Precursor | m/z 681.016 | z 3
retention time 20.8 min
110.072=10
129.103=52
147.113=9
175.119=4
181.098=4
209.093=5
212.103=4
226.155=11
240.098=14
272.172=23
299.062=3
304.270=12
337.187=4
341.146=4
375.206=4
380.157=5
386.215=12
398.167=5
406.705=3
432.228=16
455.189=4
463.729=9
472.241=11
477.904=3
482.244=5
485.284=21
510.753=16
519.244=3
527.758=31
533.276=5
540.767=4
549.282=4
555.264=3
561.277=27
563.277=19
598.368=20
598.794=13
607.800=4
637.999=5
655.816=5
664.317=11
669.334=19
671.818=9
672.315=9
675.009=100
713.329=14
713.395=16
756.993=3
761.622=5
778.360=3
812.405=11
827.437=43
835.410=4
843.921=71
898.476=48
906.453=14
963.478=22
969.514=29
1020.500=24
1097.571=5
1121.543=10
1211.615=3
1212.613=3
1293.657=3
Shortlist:
#1 EPKPGPSHNQAANDIVNPR	99%
Chemical formula: C86H137N29O29; Bonds covered: 13 of 18; Protein: E3 ubiquitin-protein ligase RNF216 (RNF216, Q9NWF9); Position in protein: 98-116; Taxon: Homo sapiens; Neutral mass: 2040.026 Da
Peak assignments: 110.072 = Imm-H; 175.119 = y1; 209.093 = b2-H2O; 212.103 = int(NP); 226.155 = int(PK); 272.172 = y2; 337.187 = b3-H2O; 386.215 = y3; 406.705 = b8-H2O²⁺; 463.729 = b9-H2O²⁺; 485.284 = y4; 527.758 = b10-H2O²⁺; 563.277 = b11-H2O²⁺; 598.368 = y5; 598.794 = b12-H2O²⁺; 607.800 = b12²⁺; 637.999 = y18³⁺; 655.816 = b13-H2O²⁺; 675.009 = p-H2O³⁺; 713.329 = b14-H2O²⁺; 713.395 = y6; 812.405 = b8-H2O; 827.437 = y7; 835.410 = y16-NH3²⁺; 843.921 = y16²⁺; 898.476 = y8; 969.514 = y9; 1097.571 = y10; 1211.615 = y11; 1212.613 = y11+i

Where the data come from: The sample was taken from Homo sapiens. Peptides were generated by digestion with trypsin. Method used for fragmentation: HCD.